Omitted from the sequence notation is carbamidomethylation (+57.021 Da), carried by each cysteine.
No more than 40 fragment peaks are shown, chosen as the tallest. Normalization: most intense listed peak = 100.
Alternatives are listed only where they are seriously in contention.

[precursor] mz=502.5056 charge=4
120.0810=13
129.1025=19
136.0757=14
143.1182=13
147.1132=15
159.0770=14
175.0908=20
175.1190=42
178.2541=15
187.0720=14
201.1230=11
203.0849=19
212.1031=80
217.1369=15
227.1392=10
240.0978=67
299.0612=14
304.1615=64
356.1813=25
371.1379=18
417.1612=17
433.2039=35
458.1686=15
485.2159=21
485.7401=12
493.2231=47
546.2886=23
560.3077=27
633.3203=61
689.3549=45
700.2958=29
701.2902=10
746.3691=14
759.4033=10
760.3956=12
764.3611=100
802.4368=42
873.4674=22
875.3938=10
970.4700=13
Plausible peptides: {"VATHVTEADIGEQHIGMAK": 0.60, "anything else": 0.40}
What each peak is: 129.1025 -> y1-H2O; 143.1182 -> a2; 147.1132 -> y1; 201.1230 -> y2-NH3; 485.7401 -> y9(2+); 970.4700 -> y9

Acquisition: The sample was sourced from Moorella thermoacetica ATCC 39073. The proteins were cleaved with trypsin. The measurements used Orbitrap Fusion Lumos as the mass spectrometer and HCD for fragmentation.